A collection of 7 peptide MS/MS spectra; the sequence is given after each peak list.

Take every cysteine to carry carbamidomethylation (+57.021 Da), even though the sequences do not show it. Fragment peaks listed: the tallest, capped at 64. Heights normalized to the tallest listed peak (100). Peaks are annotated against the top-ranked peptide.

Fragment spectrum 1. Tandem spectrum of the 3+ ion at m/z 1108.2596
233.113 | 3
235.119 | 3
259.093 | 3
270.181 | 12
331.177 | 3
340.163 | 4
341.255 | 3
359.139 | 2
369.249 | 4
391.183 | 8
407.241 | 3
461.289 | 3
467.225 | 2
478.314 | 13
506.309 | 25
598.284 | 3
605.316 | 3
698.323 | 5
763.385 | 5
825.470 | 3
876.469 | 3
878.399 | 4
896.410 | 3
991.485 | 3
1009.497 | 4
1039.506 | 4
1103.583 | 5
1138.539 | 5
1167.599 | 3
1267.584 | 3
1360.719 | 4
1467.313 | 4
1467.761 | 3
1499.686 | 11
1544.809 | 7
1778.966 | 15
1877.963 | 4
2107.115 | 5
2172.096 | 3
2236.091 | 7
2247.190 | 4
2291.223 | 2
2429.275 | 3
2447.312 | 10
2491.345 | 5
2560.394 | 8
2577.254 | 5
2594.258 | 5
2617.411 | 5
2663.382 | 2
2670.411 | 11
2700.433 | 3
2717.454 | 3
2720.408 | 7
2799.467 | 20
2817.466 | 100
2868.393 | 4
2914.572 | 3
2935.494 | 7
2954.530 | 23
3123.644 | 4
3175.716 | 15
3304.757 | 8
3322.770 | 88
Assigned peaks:
- y(3), 391.18
- y(5), 605.32
- y(7), 763.39
- y(8), 876.47
- y(16), 1778.97
- y(20), 2107.12
- y(22), 2291.22
- y(24), 2491.35
- y(26), 2663.38
- y(27), 2720.41
- y(27)^2+, 1360.72
- y(28), 2817.47
- y(29), 2954.53
- b(3), 270.18
- b(4), 369.25
- b(5), 506.31
- b(12), 1103.58
- b(17), 1544.81
- b(23), 2247.19
- b(25), 2447.31
- b(26), 2560.39
- b(27), 2617.41
- b(32), 3175.72
- y(28)-18, 2799.47
- b(28)-18, 2700.43
- b(30)-18, 2914.57
- a(4), 341.26
- a(5), 478.31
- precursor, 3322.77
- int(HP), 235.12
- int(VAVH), 407.24
Call: VVAVHPGGDTVAIGGVDGNVRLYSILGTTLKDE (very high)

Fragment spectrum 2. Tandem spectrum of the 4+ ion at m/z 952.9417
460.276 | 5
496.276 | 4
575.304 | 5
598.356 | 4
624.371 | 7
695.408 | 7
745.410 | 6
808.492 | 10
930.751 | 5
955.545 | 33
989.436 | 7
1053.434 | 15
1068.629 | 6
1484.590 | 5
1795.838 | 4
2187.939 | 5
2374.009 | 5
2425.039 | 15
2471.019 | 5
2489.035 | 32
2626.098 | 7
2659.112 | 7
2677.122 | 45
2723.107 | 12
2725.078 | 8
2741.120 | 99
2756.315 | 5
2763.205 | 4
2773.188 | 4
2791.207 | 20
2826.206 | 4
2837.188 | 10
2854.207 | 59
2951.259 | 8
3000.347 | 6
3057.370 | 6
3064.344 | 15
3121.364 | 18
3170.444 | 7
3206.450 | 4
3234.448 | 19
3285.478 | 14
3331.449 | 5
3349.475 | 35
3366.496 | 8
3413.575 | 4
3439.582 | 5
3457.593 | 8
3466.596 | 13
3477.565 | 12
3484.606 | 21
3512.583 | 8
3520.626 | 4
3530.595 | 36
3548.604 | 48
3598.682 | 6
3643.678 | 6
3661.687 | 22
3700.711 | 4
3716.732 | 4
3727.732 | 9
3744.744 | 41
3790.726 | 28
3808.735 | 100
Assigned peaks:
- y(4), 460.28
- y(5), 575.30
- y(7), 745.41
- y(9), 955.55
- y(10), 1068.63
- y(25), 2756.32
- b(9), 1053.43
- b(12), 1484.59
- b(19), 2187.94
- b(21), 2374.01
- b(22), 2489.04
- b(23), 2626.10
- b(24), 2741.12
- b(25), 2854.21
- b(26), 2951.26
- b(27), 3064.34
- b(28), 3121.36
- b(29), 3234.45
- b(30), 3349.48
- b(31), 3477.57
- b(32), 3548.60
- b(33), 3661.69
- b(9)-64, 989.44
- b(22)-64, 2425.04
- b(22)-18, 2471.02
- b(24)-64, 2677.12
- b(24)-18, 2723.11
- b(25)-17, 2837.19
- b(27)-64, 3000.35
- b(28)-64, 3057.37
- b(29)-64, 3170.44
- b(30)-64, 3285.48
- b(30)-18, 3331.45
- b(31)-64, 3413.58
- b(32)-64, 3484.61
- b(32)-18, 3530.60
- b(33)-18, 3643.68
- a(25), 2826.21
- a(29), 3206.45
- a(32), 3520.63
- precursor, 3808.74
- int(PIGID), 496.28
- int(PIGIDK), 624.37
Call: GRCGGRM[Oxidation]FDCRDVAFTVGEGEDHDIPIGIDKALE (high)

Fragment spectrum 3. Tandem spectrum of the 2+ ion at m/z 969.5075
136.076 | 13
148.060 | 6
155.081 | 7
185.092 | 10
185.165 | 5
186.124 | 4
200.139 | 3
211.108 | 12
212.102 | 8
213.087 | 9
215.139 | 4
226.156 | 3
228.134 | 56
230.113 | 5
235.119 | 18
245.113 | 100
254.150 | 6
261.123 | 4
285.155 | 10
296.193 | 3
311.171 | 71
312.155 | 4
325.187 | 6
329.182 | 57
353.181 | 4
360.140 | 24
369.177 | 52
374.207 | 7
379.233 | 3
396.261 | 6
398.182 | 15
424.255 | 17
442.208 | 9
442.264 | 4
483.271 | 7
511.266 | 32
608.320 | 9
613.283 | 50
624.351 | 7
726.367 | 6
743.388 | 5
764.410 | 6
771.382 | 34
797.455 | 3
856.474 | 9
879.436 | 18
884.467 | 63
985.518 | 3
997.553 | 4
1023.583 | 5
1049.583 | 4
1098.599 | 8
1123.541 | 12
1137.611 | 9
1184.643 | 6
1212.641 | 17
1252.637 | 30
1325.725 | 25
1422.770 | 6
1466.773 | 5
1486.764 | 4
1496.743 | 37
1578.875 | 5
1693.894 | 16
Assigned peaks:
- y(1), 148.06
- y(2), 245.11
- y(3), 360.14
- y(6), 613.28
- y(7), 726.37
- y(10), 1123.54
- y(13), 1496.74
- b(2), 228.13
- b(3), 329.18
- b(4), 442.26
- b(9), 1049.58
- b(10), 1212.64
- b(11), 1325.73
- b(12), 1422.77
- b(14), 1578.88
- b(15), 1693.89
- b(2)-17, 211.11
- b(3)-18, 311.17
- b(3)-17, 312.16
- b(4)-18, 424.26
- b(7)-18, 797.46
- a(2), 200.14
- a(10), 1184.64
- int(PG), 155.08
- int(DP-28), 185.09
- int(QT-18), 212.10
- int(DP), 213.09
- int(TL), 215.14
- int(QT), 230.11
- int(PH), 235.12
- int(PGV), 254.15
- int(PY), 261.12
- int(PGVD), 369.18
- int(LPY), 374.21
- int(PHY), 398.18
- int(YLPH), 511.27
- int(PYLPH), 608.32
- int(PYLPHY), 771.38
- Imm-Y, 136.08
Call: VQTLPYLPHYIPGVDPE (very high)

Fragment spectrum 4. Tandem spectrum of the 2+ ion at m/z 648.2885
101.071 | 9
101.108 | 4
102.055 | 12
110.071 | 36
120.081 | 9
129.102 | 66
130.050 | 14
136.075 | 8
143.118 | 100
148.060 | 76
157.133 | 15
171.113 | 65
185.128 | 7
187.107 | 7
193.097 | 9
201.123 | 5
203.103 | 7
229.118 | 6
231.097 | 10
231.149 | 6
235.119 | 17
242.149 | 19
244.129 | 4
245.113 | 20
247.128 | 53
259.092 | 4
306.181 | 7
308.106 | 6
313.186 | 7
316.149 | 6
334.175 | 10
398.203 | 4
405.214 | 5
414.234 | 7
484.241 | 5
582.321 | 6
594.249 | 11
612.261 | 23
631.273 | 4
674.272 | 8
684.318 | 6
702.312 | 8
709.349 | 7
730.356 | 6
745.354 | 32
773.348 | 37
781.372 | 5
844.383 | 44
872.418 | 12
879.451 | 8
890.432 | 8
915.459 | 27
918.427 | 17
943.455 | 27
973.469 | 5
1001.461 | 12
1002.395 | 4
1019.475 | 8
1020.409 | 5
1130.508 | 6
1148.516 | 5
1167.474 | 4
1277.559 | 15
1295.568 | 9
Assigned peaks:
- y(1), 148.06
- y(5), 612.26
- y(8), 1020.41
- y(9), 1167.47
- b(5), 684.32
- b(6), 781.37
- b(7), 918.43
- b(8), 1019.48
- b(9), 1148.52
- y(1)-18, 130.05
- y(2)-18, 259.09
- y(5)-18, 594.25
- y(8)-18, 1002.40
- b(8)-18, 1001.46
- b(9)-18, 1130.51
- a(1), 101.11
- a(7), 890.43
- precursor, 1295.57
- Imm-E, 102.06
- Imm-H, 110.07
- Imm-F, 120.08
Call: KFCFTPHTEE (very high)

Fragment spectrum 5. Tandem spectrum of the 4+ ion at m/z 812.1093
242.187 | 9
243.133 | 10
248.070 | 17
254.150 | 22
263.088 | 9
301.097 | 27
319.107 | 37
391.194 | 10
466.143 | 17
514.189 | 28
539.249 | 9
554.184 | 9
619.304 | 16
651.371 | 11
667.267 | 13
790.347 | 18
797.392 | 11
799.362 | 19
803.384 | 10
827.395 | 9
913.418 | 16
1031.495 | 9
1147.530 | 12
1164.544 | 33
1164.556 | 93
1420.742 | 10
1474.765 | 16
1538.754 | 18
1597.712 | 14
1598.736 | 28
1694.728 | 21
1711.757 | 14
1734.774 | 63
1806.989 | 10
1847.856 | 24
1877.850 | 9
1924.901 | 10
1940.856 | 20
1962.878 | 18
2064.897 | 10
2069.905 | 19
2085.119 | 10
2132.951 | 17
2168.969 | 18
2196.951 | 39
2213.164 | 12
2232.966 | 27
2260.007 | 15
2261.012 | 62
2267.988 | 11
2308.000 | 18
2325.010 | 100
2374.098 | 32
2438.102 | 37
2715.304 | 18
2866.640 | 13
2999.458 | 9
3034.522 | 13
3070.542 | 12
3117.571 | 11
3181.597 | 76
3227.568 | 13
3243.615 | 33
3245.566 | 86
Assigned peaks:
- y(4), 514.19
- y(9), 1164.56
- y(14), 1597.71
- y(14)^2+, 799.36
- y(15), 1734.77
- y(16), 1847.86
- y(17), 1962.88
- y(19), 2196.95
- y(20), 2267.99
- y(21), 2325.01
- y(22), 2438.10
- b(2), 248.07
- b(3), 319.11
- b(4), 466.14
- y(9)-17, 1147.53
- y(19)-64, 2132.95
- y(21)-64, 2261.01
- y(21)-17, 2308.00
- y(22)-64, 2374.10
- b(3)-18, 301.10
Call: CSAM[Oxidation]AGTLLGASM[Oxidation]DIHGGGFDLRFPHHDNE (high)

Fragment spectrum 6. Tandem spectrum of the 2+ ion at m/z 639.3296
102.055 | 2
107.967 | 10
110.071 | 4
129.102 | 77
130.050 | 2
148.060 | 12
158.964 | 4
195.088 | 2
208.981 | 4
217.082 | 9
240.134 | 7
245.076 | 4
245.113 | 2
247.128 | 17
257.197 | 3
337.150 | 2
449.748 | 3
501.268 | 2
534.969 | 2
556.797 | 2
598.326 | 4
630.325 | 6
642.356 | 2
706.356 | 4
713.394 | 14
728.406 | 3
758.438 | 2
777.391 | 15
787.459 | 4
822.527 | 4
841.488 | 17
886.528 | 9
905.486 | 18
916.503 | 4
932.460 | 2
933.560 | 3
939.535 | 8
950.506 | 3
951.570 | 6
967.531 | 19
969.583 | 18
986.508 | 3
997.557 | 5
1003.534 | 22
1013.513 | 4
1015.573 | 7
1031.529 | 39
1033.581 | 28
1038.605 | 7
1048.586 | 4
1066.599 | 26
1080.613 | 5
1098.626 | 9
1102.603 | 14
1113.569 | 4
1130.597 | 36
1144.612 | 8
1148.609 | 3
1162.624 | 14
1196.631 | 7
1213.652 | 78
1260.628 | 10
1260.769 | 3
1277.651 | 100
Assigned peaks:
- y(1), 148.06
- y(2), 247.13
- y(6), 706.36
- y(7), 777.39
- y(8), 905.49
- y(9), 1033.58
- y(10), 1162.62
- b(2), 245.08
- b(4), 501.27
- b(6), 728.41
- b(8), 932.46
- b(9), 1031.53
- b(10), 1130.60
- y(1)-18, 130.05
- y(6)-64, 642.36
- y(7)-64, 713.39
- y(8)-64, 841.49
- y(9)-64, 969.58
- y(9)-18, 1015.57
- y(10)-64, 1098.63
- y(10)-18, 1144.61
- b(9)-64, 967.53
- b(9)-18, 1013.51
- b(10)-64, 1066.60
- b(10)-17, 1113.57
- b(10)-18^2+, 556.80
- a(2), 217.08
- a(9), 1003.53
- a(10), 1102.60
- precursor-18^2+, 630.33
- precursor, 1277.65
- Imm-E, 102.06
Call: DEKKARM[Oxidation]GVVE (very high)

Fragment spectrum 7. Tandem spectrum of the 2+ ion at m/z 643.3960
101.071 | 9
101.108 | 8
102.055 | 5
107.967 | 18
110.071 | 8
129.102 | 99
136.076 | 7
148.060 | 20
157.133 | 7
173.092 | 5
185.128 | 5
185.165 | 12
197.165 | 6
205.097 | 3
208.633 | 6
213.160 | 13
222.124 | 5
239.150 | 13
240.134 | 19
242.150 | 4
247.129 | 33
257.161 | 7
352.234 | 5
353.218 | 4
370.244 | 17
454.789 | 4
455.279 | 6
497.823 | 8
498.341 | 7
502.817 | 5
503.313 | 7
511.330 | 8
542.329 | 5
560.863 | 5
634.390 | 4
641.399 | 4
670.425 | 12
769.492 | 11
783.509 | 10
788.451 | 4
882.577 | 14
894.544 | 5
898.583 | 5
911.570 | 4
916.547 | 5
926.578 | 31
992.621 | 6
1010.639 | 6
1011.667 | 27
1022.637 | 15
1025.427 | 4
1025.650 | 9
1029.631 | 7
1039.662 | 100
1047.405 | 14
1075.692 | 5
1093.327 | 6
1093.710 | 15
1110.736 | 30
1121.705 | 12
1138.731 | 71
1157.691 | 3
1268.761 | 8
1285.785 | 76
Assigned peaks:
- y(1), 148.06
- y(2), 247.13
- y(7), 788.45
- y(8), 916.55
- y(9), 1029.63
- y(10), 1157.69
- b(2), 257.16
- b(3), 370.24
- b(4), 498.34
- b(8), 926.58
- b(9), 1039.66
- b(10), 1138.73
- b(2)-18, 239.15
- b(2)-17, 240.13
- b(3)-18, 352.23
- b(3)-17, 353.22
- b(8)-18^2+, 454.79
- b(8)-17^2+, 455.28
- b(9)-17, 1022.64
- b(9)-18^2+, 511.33
- b(10)-17, 1121.71
- b(10)-18^2+, 560.86
- a(1), 101.11
- a(8), 898.58
- a(9), 1011.67
- a(10), 1110.74
- precursor-18^2+, 634.39
- precursor, 1285.79
- int(AL-28), 157.13
- int(TA), 173.09
- int(AL), 185.13
- int(LV-28), 185.17
- int(LV), 213.16
- int(QI), 242.15
- Imm-Q, 101.07
- Imm-E, 102.06
Call: KQIKKQTALVE (very high)

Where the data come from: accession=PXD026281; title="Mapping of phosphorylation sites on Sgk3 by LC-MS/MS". Organism: Homo sapiens. The study maps phosphorylation sites on recombinant human Sgk3 kinase purified from two expression hosts, insect Sf9 cells and human HEK 293T cells, to check stimulation loop, turn motif and hydrophobic motif phosphorylation. Each purified protein was digested with GluC and analysed by LC-MS/MS. Sample details: strain: HEK 293T cells (expression host); material: purified recombinant Sgk3 protein; extract: GluC digest. Digestion: Glu-C. Measurements were performed with Q Exactive as the instrument. Note that fragments of known charge are reported as if singly charged.